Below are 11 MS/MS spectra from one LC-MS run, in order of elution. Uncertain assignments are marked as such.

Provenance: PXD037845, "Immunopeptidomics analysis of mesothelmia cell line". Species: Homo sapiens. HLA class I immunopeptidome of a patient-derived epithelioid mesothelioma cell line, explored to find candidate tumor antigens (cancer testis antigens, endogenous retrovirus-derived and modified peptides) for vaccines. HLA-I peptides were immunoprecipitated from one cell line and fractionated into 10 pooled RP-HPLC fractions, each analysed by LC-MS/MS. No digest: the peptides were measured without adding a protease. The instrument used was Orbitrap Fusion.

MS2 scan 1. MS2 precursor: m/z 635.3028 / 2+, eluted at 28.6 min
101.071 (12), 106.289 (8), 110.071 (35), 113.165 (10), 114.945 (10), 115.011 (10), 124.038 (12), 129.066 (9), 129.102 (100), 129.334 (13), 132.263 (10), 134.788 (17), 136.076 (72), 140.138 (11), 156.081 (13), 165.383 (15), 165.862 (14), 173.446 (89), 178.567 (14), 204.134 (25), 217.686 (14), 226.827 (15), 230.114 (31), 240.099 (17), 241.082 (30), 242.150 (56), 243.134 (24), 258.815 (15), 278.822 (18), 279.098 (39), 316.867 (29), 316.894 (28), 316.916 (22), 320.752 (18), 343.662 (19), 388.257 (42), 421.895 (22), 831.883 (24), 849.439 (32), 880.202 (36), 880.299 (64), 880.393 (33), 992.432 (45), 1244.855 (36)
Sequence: no peptide assigned

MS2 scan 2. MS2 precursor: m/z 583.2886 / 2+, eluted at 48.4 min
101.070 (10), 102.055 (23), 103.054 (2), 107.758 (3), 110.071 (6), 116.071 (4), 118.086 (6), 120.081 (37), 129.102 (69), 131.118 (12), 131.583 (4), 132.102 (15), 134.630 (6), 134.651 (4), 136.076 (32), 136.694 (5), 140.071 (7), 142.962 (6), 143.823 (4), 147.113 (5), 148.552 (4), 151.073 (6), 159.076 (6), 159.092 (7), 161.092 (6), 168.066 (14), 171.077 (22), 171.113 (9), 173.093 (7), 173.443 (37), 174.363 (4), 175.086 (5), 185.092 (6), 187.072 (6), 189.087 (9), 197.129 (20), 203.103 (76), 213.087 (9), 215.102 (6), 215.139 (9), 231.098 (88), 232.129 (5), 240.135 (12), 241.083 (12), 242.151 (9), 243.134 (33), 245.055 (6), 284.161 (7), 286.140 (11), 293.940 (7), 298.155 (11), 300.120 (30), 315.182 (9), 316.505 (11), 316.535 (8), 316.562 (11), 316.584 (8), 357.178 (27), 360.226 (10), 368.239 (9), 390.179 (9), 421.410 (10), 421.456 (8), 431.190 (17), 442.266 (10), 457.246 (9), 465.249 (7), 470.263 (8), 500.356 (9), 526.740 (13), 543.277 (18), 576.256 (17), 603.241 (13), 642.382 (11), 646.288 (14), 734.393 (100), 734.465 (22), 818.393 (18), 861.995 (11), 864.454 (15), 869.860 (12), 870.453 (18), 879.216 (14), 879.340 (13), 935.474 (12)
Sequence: unknown

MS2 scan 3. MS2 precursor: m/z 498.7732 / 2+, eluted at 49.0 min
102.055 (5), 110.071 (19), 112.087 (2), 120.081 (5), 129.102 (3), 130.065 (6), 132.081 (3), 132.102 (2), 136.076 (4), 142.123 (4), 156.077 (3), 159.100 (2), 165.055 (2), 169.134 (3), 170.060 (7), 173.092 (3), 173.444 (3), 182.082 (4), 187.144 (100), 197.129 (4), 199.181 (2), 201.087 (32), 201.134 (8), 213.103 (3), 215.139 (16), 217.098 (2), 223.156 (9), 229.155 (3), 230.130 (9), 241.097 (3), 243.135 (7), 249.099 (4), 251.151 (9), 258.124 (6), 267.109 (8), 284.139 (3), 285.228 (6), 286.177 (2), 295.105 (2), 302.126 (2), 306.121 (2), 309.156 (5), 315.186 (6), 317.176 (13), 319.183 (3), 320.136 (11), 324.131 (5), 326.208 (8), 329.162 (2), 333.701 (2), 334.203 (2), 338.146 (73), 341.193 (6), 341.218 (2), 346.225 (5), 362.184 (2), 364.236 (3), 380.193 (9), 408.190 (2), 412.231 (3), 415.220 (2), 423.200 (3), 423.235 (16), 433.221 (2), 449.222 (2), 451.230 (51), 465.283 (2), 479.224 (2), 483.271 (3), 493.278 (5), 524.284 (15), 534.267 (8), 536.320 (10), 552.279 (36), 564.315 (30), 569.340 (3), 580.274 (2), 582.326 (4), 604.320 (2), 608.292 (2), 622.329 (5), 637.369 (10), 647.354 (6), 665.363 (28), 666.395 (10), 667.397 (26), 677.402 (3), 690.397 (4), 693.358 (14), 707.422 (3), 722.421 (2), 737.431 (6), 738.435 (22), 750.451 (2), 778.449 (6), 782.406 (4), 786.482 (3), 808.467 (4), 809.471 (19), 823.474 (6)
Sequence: TLAEHIIEA - 90%
Modifications: none | Share of listed intensity explained: 57% | Cleavages seen: 6 of 8
Matched peaks: y(5) = 582.326 | y(7) +AE = 782.406 | b(2) +TL = 215.139 | b(3) +A = 286.177 | b(4) +E = 415.220 | b(5) +H = 552.279 | b(6) +I = 665.363 | b(7) +I = 778.449 | y(2)-18 = 201.087 | y(5)-18 = 564.315 | y(6)-18 = 693.358 | b(2)-18 = 197.129 | b(5)-18 = 534.267 | b(6)-18 = 647.354 | a(2) = 187.144 | a(5) = 524.284 | a(6) = 637.369 | a(7) = 750.451 | int(AEH-18) = 320.136 | int(AEH) = 338.146 | int(EHI-18) = 362.184 | int(HII) = 364.236 | int(EHI) = 380.193 | int(LAEH) = 451.230 | int(EHII) = 493.278 | imm. E = 102.055 | imm. H = 110.071

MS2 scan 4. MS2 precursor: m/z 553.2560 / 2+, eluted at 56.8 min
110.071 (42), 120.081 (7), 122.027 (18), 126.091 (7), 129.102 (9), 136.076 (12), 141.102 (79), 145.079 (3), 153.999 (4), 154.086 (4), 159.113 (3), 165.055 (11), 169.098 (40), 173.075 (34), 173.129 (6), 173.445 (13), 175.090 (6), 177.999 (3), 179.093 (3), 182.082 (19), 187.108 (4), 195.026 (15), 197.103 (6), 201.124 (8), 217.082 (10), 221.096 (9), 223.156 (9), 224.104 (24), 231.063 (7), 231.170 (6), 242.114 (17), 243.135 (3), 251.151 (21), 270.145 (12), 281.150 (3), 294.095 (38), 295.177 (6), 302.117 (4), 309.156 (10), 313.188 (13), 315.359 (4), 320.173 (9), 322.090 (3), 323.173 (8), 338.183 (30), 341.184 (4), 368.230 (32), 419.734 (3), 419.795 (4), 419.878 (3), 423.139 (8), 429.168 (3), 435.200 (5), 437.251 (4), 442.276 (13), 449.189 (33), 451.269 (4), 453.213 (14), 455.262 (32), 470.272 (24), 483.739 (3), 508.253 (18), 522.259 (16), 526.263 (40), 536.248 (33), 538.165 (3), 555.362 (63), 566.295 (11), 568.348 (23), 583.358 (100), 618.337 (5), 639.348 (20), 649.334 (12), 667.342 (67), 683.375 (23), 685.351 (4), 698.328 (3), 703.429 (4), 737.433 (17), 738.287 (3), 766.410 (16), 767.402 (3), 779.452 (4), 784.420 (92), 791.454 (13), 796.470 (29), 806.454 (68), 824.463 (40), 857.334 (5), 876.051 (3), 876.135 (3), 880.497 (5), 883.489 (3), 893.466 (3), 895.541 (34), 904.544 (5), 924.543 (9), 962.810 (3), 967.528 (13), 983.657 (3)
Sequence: no peptide assigned

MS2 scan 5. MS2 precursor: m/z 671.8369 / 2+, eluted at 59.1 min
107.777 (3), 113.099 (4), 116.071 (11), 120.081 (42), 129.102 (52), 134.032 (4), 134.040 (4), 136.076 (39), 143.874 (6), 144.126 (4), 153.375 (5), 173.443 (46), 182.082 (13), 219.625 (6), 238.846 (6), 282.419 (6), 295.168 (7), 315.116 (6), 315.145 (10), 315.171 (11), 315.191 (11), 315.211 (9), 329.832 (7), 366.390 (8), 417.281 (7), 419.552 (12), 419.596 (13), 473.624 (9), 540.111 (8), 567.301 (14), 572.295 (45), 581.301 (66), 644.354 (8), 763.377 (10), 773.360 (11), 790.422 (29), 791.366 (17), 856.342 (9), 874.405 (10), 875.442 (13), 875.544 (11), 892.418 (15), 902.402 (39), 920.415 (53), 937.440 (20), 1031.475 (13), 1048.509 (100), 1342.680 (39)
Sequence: none found

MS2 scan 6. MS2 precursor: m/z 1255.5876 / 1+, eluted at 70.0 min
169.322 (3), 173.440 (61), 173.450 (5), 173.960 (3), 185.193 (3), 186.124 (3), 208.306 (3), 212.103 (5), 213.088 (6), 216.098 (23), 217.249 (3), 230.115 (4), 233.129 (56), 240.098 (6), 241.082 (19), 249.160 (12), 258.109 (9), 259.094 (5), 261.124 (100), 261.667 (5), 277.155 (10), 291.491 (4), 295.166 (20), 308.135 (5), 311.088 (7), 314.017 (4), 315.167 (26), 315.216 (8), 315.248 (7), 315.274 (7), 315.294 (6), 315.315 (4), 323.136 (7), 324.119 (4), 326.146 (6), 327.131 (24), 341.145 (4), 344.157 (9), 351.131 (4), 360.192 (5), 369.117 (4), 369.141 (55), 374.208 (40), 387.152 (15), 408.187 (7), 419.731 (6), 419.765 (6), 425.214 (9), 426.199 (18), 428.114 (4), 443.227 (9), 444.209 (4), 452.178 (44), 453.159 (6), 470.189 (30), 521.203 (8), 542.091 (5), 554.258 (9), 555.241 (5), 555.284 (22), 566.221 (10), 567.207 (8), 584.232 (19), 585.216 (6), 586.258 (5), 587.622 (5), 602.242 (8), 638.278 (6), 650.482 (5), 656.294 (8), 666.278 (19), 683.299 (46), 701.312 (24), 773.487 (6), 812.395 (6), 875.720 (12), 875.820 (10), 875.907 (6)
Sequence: EEQTNVPYIY - 99%
Modifications: none | Share of listed intensity explained: 17% | Cleavages seen: 5 of 9
Matched peaks: y(2) +IY = 295.166 | y(4) +PY = 555.284 | b(2) +EE = 259.094 | b(3) +Q = 387.152 | b(5) +TN = 602.242 | b(6) +V = 701.312 | y(2)-18 = 277.155 | b(5)-18 = 584.232 | b(5)-17 = 585.216 | b(6)-18 = 683.299

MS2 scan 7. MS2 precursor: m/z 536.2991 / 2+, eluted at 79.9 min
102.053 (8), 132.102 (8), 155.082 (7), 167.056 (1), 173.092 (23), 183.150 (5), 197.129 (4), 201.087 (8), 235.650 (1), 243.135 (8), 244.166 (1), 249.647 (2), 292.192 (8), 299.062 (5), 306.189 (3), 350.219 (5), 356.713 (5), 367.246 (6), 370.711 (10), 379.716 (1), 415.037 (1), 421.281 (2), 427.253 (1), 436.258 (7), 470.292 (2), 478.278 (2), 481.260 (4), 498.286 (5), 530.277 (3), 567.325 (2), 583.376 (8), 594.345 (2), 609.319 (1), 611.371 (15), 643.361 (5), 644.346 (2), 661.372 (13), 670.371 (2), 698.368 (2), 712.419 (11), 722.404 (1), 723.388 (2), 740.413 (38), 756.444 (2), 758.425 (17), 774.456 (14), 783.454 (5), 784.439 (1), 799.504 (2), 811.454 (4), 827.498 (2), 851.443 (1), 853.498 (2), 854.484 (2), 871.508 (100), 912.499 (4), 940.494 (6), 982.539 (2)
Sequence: AEPIRMLEI - 99%
Modifications: none | Share of listed intensity explained: 70% | Cleavages seen: 7 of 8
Matched peaks: y(1) +I = 132.102 | y(5) = 661.372 | y(6) +I = 774.456 | y(7) +P = 871.508 | y(7)(2+) = 436.258 | b(2) +AE = 201.087 | b(5) +PIR = 567.325 | b(6) +M = 698.368 | b(7) +L = 811.454 | b(8) +E = 940.494 | y(2)-18 = 243.135 | y(5)-18 = 643.361 | y(5)-17 = 644.346 | y(6)-18 = 756.444 | y(7)-18 = 853.498 | y(7)-17 = 854.484 | y(7)-18(2+) = 427.253 | y(8)-18 = 982.539 | a(2) = 173.092 | a(6) = 670.371 | a(7) = 783.454 | a(8) = 912.499 | int(PIR) = 367.246 | int(PIRM) = 498.286 | int(RMLE) = 530.277 | int(PIRML) = 611.371 | int(PIRMLE) = 740.413

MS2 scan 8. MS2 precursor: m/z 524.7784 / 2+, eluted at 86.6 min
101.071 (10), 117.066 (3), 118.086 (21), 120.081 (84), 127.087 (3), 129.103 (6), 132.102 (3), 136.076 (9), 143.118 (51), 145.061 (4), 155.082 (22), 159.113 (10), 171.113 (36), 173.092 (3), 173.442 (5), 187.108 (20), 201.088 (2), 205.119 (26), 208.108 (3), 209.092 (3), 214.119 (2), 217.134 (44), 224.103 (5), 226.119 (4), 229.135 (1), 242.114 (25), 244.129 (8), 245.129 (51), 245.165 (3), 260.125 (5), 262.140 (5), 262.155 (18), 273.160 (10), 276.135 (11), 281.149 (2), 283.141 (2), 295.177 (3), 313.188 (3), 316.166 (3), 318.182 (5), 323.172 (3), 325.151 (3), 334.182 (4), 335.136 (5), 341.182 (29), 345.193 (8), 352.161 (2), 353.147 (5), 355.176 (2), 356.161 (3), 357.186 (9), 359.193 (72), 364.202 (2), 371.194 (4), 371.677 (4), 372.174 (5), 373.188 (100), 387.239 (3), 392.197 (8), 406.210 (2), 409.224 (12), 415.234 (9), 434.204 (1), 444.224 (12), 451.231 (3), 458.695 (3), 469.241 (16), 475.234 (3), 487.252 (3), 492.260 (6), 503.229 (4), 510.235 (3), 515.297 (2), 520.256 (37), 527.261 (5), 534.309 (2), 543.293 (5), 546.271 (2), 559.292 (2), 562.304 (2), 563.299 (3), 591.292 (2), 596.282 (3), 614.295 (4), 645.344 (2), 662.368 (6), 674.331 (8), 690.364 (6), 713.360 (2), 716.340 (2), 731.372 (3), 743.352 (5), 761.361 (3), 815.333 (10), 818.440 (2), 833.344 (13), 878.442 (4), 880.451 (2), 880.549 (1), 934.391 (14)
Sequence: AVFPFQPGSV - 99%
Modifications: none | Share of listed intensity explained: 59% | Cleavages seen: 8 of 9
Matched peaks: y(1) +V = 118.086 | y(2) +S = 205.119 | y(3) +G = 262.140 | y(4) +P = 359.193 | y(5) +Q = 487.252 | y(7) +PF = 731.372 | y(8) +F = 878.442 | b(2) +AV = 171.113 | b(3) +F = 318.182 | b(4) +P = 415.234 | b(5) +F = 562.304 | b(6) +Q = 690.364 | y(2)-18 = 187.108 | y(3)-18 = 244.129 | y(4)-18 = 341.182 | y(5)-18 = 469.241 | y(7)-18 = 713.360 | a(2) = 143.118 | a(4) = 387.239 | a(5) = 534.309 | a(6) = 662.368 | int(PGS-18) = 224.103 | int(PGS) = 242.114 | int(QPG) = 283.141 | int(PFQ) = 373.188 | int(FPF) = 392.197 | int(FPFQ) = 520.256 | int(PFQPG) = 527.261 | int(PFQPGS) = 614.295 | imm. Q = 101.071 | imm. F = 120.081

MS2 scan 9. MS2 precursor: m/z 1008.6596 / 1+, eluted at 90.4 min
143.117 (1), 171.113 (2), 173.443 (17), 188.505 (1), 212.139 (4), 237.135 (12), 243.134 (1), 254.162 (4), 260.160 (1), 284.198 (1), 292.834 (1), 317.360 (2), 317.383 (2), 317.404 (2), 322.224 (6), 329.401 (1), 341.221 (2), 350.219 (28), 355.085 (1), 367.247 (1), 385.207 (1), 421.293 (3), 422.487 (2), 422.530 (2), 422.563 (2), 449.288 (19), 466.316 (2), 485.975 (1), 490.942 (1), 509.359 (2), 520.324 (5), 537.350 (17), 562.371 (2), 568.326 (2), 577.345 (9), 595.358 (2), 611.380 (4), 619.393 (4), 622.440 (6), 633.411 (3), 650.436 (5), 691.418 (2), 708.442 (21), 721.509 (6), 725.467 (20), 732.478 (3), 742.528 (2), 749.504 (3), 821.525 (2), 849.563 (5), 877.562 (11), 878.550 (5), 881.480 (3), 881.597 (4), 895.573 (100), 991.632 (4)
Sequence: AVIPRLVQL - 95%
Modifications: none | Share of listed intensity explained: 33% | Cleavages seen: 6 of 8
Matched peaks: y(2) +QL = 260.160 | y(6) = 725.467 | b(2) +AV = 171.113 | b(3) +I = 284.198 | b(5) +PR = 537.350 | b(6) +L = 650.436 | b(7) +V = 749.504 | b(8) +Q = 877.562 | y(3)-18 = 341.221 | y(6)-17 = 708.442 | y(7)-17 = 821.525 | b(5)-17 = 520.324 | b(6)-17 = 633.411 | b(7)-17 = 732.478 | a(2) = 143.117 | a(5) = 509.359 | a(6) = 622.440 | a(7) = 721.509 | a(8) = 849.563 | parent-17 = 991.632 | int(IPR) = 367.247 | int(VIPR) = 466.316

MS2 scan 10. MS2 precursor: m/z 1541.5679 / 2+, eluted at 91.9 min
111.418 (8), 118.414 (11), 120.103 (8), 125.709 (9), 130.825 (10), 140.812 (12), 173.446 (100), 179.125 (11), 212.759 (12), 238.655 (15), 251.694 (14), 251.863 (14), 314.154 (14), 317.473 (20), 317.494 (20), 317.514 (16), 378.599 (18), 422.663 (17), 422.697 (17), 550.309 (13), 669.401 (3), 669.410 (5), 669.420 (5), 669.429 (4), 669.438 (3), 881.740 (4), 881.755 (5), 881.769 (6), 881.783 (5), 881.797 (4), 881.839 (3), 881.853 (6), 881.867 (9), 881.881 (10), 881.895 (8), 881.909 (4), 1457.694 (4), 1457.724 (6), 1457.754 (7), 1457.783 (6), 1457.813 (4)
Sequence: no reliable match

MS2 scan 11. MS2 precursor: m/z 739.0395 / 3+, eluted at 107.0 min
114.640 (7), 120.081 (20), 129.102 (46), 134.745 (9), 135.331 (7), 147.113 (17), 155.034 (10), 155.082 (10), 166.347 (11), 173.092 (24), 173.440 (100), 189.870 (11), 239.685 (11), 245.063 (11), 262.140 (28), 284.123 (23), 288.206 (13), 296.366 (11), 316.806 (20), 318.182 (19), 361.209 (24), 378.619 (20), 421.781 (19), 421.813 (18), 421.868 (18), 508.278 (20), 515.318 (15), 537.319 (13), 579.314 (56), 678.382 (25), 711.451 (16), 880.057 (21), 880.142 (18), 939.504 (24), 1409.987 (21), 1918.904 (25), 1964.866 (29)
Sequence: ATEEQLKTVM[Oxidation]ENFVAFVDK - 90%
Modifications: oxidation on M10 | Share of listed intensity explained: 43% | Cleavages seen: 8 of 18
Matched peaks: y(1) +K = 147.113 | y(2) +D = 262.140 | y(3) +V = 361.209 | y(4) +F = 508.278 | y(5) +A = 579.314 | y(6) +V = 678.382 | y(8) +NF = 939.504 | b(2) +AT = 173.092 | y(1)-18 = 129.102 | b(2)-18 = 155.082 | b(3)-18 = 284.123 | int(FVA) = 318.182 | imm. F = 120.081